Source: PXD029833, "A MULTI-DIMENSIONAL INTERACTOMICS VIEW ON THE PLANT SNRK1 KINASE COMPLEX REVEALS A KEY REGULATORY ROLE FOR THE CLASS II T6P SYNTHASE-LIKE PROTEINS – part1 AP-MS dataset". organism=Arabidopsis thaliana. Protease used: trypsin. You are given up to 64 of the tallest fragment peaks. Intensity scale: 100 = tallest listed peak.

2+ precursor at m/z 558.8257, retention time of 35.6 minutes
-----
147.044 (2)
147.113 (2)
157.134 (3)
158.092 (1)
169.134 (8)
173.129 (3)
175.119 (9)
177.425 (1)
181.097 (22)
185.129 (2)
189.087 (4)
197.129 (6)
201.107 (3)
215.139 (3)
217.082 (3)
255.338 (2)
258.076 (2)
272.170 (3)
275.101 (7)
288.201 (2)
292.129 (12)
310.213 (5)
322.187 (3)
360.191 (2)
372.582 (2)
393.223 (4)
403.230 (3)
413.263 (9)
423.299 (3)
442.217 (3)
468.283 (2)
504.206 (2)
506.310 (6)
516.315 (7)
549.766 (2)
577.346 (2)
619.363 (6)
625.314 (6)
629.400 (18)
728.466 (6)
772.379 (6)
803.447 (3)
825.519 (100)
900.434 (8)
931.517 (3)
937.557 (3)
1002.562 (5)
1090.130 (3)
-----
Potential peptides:
  YQPVILIDR [confident, 99%]
Modifications: none | Formula: C52H85N13O14 | Precursor error: +2.6 ppm | Share of listed intensity explained: 61% | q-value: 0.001 | Measured neutral mass: 1115.637 Da | Peptide ends: one end was not made by the enzyme
Explained peaks:
| m/z | ion |
|---|---|
| 158.092 | y1-NH3+ |
| 169.134 | PV-CO internal |
| 175.119 | y1+ |
| 197.129 | PV internal |
| 275.101 | b2-NH3+ |
| 292.129 | b2+ |
| 310.213 | PVI internal |
| 403.230 | y3+ |
| 413.263 | y7++ |
| 423.299 | PVIL internal |
| 468.283 | y8-H2O++ |
| 516.315 | y4+ |
| 629.400 | y5+ |
| 728.466 | y6+ |
| 825.519 | y7+ |